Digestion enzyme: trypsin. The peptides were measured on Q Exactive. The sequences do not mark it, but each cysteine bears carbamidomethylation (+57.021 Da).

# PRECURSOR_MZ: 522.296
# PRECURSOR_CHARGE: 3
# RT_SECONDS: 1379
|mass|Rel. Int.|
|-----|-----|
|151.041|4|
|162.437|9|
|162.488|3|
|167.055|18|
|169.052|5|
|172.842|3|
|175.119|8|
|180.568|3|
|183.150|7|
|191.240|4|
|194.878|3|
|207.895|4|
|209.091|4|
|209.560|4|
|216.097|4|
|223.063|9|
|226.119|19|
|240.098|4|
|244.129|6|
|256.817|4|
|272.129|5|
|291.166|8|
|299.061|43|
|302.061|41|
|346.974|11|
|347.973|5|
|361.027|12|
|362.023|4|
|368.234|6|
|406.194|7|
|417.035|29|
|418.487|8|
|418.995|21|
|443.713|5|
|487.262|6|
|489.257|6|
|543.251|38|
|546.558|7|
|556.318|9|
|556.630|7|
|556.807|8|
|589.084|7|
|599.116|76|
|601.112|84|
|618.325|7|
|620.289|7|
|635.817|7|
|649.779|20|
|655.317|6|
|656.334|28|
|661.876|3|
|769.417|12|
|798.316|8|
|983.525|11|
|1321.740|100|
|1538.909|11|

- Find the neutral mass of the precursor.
  Neutral mass: 1563.866 Da; formula: (m/z − 1.00728) × 3.

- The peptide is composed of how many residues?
  14 residues.

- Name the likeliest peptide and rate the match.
  DKPLKDVIIHDSGK (prob. 99%)

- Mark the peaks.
  b_2-H2O = 226.119 | b_2 = 244.129 | y_5^2 = 272.129 | y_3 = 291.166 | y_4 = 406.194 | y_5 = 543.251 | y_6 = 656.334 | y_7 = 769.417 | y_9 = 983.525 | y_12 = 1321.740